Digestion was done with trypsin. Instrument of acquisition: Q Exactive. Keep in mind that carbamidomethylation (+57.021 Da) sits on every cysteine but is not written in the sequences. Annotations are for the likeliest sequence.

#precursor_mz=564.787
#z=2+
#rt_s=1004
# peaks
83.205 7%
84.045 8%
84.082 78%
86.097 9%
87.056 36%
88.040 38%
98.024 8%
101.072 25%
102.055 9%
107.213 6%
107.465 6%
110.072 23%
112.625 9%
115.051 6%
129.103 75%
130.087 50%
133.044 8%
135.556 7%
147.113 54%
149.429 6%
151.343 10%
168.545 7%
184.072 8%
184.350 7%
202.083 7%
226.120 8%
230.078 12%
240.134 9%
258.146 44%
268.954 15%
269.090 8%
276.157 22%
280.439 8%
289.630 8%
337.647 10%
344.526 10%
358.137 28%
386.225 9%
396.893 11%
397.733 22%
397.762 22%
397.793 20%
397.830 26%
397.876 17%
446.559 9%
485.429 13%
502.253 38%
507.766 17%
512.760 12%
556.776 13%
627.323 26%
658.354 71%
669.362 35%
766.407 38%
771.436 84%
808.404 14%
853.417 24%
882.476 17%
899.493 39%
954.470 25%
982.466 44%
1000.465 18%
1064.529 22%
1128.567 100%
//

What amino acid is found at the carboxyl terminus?
K, lysine.

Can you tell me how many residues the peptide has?
Peptide length = 9 residues.

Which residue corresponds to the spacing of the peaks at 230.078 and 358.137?
The observed gap, 128.059, agrees with the residue mass of glutamine (Q), 128.059.

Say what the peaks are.
y1 +K = 147.113 | y2 +E = 276.157 | y4 +PE = 502.253 | y5 +R = 658.354 | y6 +L = 771.436 | y6++ = 386.225 | y7 +Q = 899.493 | y8++ +D = 507.766 | b2 +ND = 230.078 | b3 +Q = 358.137 | b5 +LR = 627.323 | b7 +PE = 853.417 | b8 +E = 982.466 | y1-H2O = 129.103 | y1-NH3 = 130.087 | y2-H2O = 258.146 | y7-NH3 = 882.476 | a1 = 87.056 | a2 = 202.083 | a8 = 954.470 | p = 1128.567 | immonium E-H2O = 84.045 | immonium K-NH3 = 84.082 | immonium L/I = 86.097 | immonium D = 88.040 | immonium Q = 101.072 | immonium E = 102.055

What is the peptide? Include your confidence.
NDQLRPEEK
Certainty: confident
Lower-ranked matches: none found